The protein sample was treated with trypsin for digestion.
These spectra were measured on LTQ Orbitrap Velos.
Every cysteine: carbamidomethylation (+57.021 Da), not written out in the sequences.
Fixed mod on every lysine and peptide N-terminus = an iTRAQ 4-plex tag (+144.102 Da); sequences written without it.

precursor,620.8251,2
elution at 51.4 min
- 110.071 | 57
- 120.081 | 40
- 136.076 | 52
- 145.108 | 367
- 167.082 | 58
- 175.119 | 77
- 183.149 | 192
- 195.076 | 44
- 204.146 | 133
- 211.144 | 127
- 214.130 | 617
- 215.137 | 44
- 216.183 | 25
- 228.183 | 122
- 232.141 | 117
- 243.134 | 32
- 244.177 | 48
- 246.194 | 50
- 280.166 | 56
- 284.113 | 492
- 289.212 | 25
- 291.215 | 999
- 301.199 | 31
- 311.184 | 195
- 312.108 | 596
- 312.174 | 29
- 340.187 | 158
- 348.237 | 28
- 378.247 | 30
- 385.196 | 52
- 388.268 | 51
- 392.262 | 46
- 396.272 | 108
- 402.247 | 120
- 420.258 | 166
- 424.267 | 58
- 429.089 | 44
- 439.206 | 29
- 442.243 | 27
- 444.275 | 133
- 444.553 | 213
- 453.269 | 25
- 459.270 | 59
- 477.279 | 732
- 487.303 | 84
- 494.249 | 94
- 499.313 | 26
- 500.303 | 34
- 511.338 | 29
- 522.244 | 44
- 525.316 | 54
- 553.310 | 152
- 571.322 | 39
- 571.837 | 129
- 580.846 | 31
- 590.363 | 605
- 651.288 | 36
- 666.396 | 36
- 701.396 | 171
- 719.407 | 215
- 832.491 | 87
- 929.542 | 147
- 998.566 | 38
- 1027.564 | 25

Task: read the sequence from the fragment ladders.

The uncharged mass of the precursor at m/z 620.8251 (2+) is 1239.636 Da.

y series, C-terminal end first, starting from the mass of water plus a proton (19.018):
y1 291.215: +272.197 = K(+144.10)
y2 420.258: +129.043 = E
y3 477.279: +57.021 = G
y4 590.363: +113.084 = L/I
y5 719.407: +129.044 = E
y6 832.491: +113.084 = L/I
y7 929.542: +97.051 = P
From the end of the y ladder to the whole peptide (MH+): 311.10 = S(+79.97) with the terminal +144.10

Beginning at a proton (1.007), read the b ions from the N-terminus:
b1 312.108: +311.101 = S(+79.97) with the terminal +144.10
b3 522.244: +210.136 = a gap consistent with L/I + P
b4 651.288: +129.044 = E

The peptide assignment is S[Phospho]PLELGEK, for which the calculated mass is 1239.636 Da. Caveat: nothing in these steps tells L from I.

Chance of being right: 0.99
Annotated peaks: y1 291.215, y3 477.279, y4 590.363, b1 312.108, a1 284.113, whole tag 145.108, y5 719.407, b2-H3PO4 311.184, int. PL-CO 183.149, y5-H2O 701.396, y2 420.258, int. PLE 340.187, b4-H3PO4 553.310, y7 929.542, parent-H3PO4(2+) 571.837, int. PL 211.144, y2-H2O 402.247, a3 494.249, y6 832.491, y3-H2O 459.270, b3-H3PO4 424.267, b3 522.244, int. LE-CO 215.137, b5-H3PO4 666.396, b4 651.288, int. LE 243.134, int. PLEL 453.269